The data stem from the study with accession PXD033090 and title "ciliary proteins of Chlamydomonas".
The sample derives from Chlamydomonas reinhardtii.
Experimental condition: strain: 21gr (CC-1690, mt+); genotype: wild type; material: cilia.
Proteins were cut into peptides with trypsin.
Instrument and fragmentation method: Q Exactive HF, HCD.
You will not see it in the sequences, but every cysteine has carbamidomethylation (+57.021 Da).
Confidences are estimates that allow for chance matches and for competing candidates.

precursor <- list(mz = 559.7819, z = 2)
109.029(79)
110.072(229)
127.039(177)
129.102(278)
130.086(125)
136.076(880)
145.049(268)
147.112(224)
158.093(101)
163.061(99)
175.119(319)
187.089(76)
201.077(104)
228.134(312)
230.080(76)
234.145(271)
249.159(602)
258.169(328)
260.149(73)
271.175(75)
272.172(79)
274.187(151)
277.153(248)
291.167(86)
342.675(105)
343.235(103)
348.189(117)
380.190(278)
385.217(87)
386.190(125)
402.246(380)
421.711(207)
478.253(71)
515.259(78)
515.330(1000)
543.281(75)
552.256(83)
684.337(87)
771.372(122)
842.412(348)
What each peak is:
147.112	y1
234.145	y2
291.167	y3
684.337	y7
342.675	y7^2+
771.372	y8
386.190	y8^2+
842.412	y9
421.711	y9^2+
478.253	y10^2+
277.153	b2
348.189	b3
129.102	y1-H2O
130.086	y1-NH3
249.159	a2
110.072	immonium H
136.076	immonium Y
Putative peptide: YLASHNAAGSK
Estimated confidence: 99%
Error: -2.1 ppm; Share of listed intensity explained: 48%; Cleavages seen: 7 of 10; Protein: valine--tRNA ligase (CHLRE_12g537100v5, A0A2K3D577); Protein positions: 57-67; Observed mass: 1117.549 Da; Stretches of unproven order: H5-A8